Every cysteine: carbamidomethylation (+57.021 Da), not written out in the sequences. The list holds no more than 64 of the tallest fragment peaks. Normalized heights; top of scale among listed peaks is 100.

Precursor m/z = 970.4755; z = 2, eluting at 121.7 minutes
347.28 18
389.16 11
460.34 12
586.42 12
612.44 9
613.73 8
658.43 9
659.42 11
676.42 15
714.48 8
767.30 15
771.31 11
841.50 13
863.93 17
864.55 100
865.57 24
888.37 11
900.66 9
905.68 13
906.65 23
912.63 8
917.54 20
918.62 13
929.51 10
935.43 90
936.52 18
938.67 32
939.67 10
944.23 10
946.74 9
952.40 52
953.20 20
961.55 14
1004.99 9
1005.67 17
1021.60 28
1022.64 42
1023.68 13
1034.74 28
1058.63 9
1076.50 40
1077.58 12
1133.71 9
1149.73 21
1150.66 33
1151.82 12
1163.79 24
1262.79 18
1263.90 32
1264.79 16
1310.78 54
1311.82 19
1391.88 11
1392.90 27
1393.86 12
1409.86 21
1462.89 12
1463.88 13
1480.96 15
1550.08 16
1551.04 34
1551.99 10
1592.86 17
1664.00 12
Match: CEGLAVM[Oxidation]EVAPSFSSVLK 99%
Modifications: oxidation on M7 | Theoretical neutral mass: 1938.9431 Da | Precursor error: -3.4 ppm | Explained intensity: 35% | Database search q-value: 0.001 | Protein match: Isoform 2 of Myosin light chain kinase, smooth muscle (MYLK, Q15746-2) | Residues whose order the peaks leave open: C1-G3, P11-K18
Fragment matches: 864.55 (y8); 1310.78 (y12); 1076.50 (b10); 1034.74 (y10); 865.57 (y8+i); 1163.79 (y11); 1409.86 (y13); 1311.82 (y12+i); 347.28 (b3); 1005.67 (b9); 1480.96 (y14); 961.55 (parent-H2O^2); 1463.88 (y14-NH3); 1077.58 (b10+i); 1462.89 (y14-H2O); 460.34 (b4); 1391.88 (y13-H2O); 612.44 (b6-H2O); 1058.63 (b10-H2O)

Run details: The origin of the sample is Homo sapiens. Sample conditions: material: carotid atherosclerotic plaque tissue; clinical group: carotid atherosclerosis; method: SDS-PAGE in-gel tryptic digest, label-free LC-MS/MS; fraction: gel band 2. The peptides result from digestion with trypsin. Ion dissociation was performed by CID. The fragment scans are low resolution (about ±0.5 m/z).